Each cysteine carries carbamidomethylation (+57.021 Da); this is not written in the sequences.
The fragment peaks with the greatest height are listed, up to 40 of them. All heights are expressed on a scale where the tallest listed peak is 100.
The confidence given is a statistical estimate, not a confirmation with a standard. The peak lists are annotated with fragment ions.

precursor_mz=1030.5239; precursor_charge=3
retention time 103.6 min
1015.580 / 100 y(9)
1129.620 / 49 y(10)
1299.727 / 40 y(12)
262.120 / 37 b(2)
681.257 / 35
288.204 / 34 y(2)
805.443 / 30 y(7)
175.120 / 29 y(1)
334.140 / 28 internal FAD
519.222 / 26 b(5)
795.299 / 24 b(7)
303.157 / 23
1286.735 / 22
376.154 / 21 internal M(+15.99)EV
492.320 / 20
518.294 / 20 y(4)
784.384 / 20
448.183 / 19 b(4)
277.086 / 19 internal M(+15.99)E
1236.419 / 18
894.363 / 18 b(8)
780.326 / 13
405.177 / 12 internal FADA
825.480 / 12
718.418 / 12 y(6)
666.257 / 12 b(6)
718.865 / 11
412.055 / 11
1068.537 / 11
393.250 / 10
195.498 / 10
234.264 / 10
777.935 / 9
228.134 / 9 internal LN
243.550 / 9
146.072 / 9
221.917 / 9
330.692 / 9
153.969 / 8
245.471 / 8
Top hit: (+43.01)-AFADAM(+15.99)EVIPSTLAENAGLNPISTVTELR [85%]
Mods: carbamylation on the N-terminus and oxidation on M6; Formula: C133H217N35O47S; Monoisotopic mass: 3088.5387 Da; Cleavages seen: 14 of 28; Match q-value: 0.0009; Measured neutral mass: 3088.550 Da

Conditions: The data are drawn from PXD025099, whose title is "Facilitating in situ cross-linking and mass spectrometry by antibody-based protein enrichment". This one is from Homo sapiens. Conditions of this sample: treatment: no cross-linker; extract: anti-CCT antibody immunoprecipitation. The protease used was trypsin. Instrument and fragmentation method: Q Exactive HF, HCD.